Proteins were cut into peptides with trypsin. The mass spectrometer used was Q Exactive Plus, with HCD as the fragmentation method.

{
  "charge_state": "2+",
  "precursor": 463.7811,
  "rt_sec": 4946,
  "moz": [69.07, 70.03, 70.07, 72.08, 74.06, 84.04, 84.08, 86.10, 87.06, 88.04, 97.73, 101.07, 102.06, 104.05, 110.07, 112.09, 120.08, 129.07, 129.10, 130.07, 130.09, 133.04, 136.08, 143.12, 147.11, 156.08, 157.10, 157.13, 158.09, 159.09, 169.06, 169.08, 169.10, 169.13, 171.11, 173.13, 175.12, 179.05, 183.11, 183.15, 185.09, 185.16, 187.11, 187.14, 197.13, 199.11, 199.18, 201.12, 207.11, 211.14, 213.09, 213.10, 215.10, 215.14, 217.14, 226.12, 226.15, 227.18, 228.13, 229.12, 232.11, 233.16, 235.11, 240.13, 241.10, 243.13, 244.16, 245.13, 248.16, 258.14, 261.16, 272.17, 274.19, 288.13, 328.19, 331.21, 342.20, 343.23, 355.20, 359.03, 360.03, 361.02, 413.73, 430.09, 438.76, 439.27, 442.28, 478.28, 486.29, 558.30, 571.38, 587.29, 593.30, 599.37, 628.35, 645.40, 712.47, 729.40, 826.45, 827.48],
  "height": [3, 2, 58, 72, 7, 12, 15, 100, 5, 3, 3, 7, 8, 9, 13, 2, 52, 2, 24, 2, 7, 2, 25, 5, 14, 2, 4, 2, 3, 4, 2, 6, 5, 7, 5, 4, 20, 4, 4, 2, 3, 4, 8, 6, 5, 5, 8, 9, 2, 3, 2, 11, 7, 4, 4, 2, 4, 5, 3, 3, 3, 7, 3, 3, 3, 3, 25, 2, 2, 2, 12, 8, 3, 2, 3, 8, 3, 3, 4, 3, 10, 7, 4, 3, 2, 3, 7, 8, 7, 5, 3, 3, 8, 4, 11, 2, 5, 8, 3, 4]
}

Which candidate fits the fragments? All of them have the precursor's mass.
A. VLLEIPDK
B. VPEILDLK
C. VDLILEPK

The answer is C. For the b and y ions, the match counts are 2 for A, 3 for B and 7 for C.

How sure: 0.99
Interpreted peaks:
mz,ion
147.11,y1+
244.16,y2+
486.29,y4+
599.37,y5+
827.48,y7+
215.10,b2+
328.19,b3+
129.10,y1-H2O+
130.09,y1-NH3+
226.15,y2-H2O+
355.20,y3-H2O+
187.11,a2+
342.20,int(DLI)
70.07,P immonium
72.08,V immonium
84.04,E-H2O immonium
84.08,K-NH3 immonium
86.10,L/I immonium
88.04,D immonium
102.06,E immonium